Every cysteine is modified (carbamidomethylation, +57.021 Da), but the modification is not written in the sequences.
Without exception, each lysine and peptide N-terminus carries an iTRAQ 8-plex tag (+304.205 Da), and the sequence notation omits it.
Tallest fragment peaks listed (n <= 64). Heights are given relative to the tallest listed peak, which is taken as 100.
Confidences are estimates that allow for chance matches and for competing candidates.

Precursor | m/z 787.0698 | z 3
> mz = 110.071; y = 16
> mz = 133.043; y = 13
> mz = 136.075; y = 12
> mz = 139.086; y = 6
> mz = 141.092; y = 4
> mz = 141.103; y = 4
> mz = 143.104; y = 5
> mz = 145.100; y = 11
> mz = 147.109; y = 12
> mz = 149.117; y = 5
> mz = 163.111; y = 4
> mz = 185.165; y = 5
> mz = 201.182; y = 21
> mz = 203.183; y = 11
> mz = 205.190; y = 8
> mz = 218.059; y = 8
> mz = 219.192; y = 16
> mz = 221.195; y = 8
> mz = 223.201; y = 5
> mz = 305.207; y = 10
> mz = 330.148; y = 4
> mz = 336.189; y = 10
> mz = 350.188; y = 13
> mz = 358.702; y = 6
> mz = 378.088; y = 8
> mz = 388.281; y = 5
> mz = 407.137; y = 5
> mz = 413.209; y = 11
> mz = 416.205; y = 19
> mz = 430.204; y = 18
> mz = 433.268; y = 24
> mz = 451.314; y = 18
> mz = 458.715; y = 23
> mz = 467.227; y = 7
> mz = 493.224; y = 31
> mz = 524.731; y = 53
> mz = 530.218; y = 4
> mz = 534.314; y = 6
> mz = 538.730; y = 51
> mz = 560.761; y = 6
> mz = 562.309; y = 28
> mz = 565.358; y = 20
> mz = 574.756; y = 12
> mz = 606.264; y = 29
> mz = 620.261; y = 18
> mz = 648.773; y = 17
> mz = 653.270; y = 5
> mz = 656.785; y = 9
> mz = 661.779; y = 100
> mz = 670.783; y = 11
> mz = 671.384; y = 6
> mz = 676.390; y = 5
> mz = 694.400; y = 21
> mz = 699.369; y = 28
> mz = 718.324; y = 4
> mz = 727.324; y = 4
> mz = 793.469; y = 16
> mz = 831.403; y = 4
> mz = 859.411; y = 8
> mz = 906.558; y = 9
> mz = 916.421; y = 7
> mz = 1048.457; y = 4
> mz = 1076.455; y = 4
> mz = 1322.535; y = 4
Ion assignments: 661.779: b8-H2O(2+), 538.730: b6(2+), 699.369: b3, 562.309: b2, 433.268: b1, 458.715: b5(2+), 694.400: y3, 565.358: y2, 620.261: b7(2+), 451.314: y1, 430.204: b4(2+), 793.469: y4, 110.071: imm. H, 350.188: b3(2+), 133.043: imm. C(cam), 136.075: imm. Y, 670.783: b8(2+), 906.558: y5, 378.088: internal-CGC, 218.059: internal-CG, 916.421: b5, 534.314: a2, 676.390: y3-H2O, 530.218: b6-NH3(2+), 1322.535: b8-H2O, 1048.457: a6, 727.324: b9(2+), 1076.455: b6, 718.324: b9-H2O(2+)
Putative IDs:
#1 QEHCGCYTLLVENK [very strong, 99%]
Monoisotopic mass: 2358.1922 Da; Matched intensity: 57%; Organism: Capra hircus

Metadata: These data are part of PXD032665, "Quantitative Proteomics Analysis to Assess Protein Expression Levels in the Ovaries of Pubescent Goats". Organism of origin: Capra hircus. Experimental condition: strain: Anhui white goat; material: ovary; itraq mix: prepubertal and pubertal ovaries. Proteolysis: trypsin. Spectra from Q Exactive HF.